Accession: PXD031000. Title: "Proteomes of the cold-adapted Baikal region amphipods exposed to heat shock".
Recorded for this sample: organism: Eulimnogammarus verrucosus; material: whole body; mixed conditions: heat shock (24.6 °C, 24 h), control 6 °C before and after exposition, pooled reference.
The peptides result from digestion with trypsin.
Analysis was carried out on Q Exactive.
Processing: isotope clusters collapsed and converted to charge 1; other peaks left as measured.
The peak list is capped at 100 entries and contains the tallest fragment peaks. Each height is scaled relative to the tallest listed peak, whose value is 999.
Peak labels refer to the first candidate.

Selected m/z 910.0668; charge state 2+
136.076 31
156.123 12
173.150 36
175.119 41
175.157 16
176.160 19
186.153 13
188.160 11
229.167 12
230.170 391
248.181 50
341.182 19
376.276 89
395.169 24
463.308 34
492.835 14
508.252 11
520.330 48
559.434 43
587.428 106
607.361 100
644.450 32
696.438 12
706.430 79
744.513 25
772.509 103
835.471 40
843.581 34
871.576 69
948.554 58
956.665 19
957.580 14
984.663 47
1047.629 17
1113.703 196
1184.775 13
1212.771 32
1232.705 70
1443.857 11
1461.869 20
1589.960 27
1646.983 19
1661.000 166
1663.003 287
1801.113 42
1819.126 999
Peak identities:
mz,ion
376.276,y1
463.308,y2
520.330,y3
607.361,y4
706.430,y5
835.471,y6
948.554,y7
1047.629,y8
1232.705,y10
587.428,b1
644.450,b2
772.509,b3
871.576,b4
984.663,b5
492.835,b5^2
1113.703,b6
1212.771,b7
1443.857,b10
559.434,a1
744.513,a3
843.581,a4
956.665,a5
1184.775,a7
1819.126,prec
230.170,cleaved tag
Best match: (tmt)-K(tmt)GQVLEVSGSK(tmt)
How sure: firm
Chemical formula: C72[13C]12H146N17[15N]3O23 | Monoisotopic mass: 1818.1183 Da | Error: +0.4 ppm | Backbone bonds with an ion: 10 of 10 | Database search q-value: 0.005